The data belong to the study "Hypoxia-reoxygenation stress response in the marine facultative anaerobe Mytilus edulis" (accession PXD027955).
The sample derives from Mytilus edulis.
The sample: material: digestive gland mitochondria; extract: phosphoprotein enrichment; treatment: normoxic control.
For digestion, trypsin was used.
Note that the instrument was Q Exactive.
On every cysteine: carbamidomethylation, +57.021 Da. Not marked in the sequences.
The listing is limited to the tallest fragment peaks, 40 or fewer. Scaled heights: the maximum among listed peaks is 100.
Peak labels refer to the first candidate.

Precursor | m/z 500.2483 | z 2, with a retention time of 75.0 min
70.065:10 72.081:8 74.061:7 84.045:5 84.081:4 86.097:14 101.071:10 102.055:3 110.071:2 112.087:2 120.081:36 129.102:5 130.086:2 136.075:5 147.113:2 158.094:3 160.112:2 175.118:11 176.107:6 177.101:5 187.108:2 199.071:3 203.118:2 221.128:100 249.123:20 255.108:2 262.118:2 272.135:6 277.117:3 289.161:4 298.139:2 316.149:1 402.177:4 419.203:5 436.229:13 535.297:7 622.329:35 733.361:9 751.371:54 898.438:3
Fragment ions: 175.118 = y1, 289.161 = y2, 436.229 = y3, 535.297 = y4, 622.329 = y5, 751.371 = y6, 898.438 = y7, 249.123 = b2, 158.094 = y1-NH3, 272.135 = y2-NH3, 419.203 = y3-NH3, 733.361 = y6-H2O, 74.061 = a1, 221.128 = a2, 187.108 = int(SV), 262.118 = int(FN), 277.117 = int(FE), 298.139 = int(ESV-H2O), 316.149 = int(ESV), 72.081 = imm V, 84.045 = imm E-H2O, 102.055 = imm E, 112.087 = imm R-NH3, 120.081 = imm F
Likeliest peptide: TFESVFNR [secure, 99%]
PTMs: none; Molecular formula: C45H66N12O14; Share of listed intensity explained: 81%; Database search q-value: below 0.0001; Taxon: Mytilus edulis; Precursor neutral mass: 998.482 Da; Order not shown by the fragments: none